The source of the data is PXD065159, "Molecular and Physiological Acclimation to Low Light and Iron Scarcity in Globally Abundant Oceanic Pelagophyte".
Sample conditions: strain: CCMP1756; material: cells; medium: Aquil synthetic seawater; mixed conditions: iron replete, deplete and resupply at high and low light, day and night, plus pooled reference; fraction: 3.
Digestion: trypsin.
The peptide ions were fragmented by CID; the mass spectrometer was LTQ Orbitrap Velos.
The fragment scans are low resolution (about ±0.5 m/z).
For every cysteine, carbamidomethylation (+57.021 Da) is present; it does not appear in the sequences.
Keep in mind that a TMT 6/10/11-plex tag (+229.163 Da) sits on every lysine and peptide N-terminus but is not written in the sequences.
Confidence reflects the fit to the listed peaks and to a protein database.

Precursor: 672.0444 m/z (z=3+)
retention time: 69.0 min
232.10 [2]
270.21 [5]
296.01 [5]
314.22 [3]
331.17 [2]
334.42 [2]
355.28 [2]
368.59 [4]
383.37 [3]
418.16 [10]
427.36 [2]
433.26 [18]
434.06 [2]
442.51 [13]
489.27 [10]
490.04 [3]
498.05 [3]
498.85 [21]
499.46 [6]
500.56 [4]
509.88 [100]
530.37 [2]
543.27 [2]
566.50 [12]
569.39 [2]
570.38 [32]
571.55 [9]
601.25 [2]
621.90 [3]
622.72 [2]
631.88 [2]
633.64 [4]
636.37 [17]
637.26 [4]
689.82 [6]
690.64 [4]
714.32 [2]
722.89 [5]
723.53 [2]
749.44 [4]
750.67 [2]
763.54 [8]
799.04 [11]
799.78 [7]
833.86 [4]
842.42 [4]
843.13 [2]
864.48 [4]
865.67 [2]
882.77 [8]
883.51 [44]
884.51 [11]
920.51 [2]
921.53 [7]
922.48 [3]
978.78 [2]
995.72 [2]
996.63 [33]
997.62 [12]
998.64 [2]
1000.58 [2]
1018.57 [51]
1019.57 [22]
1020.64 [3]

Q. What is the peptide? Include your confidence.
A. VAVAPSELPGDIFASVGR
Certainty: confident, 99%

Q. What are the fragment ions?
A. y2 (232.10), y3-NH3 (314.22), y3 (331.17), y4 (418.16), b7^2 (442.51), y5 (489.27), b8^2 (498.85), b3 (499.46), y10^2 (509.88), y11^2 (566.50), b4 (570.38), b4 13C (571.55), y6 (636.37), y6 13C (637.26), y14^2 (722.89), y7 (749.44), b13^2 (763.54), b14^2 or y16-H2O^2 (799.04), y8 (864.48), y8 13C (865.67), b7 (883.51), b7 13C (884.51), b17^2 (920.51), y9 (921.53), y9 13C (922.48), b8 (996.63), b8 13C (997.62), y10 (1018.57), y10 13C (1019.57)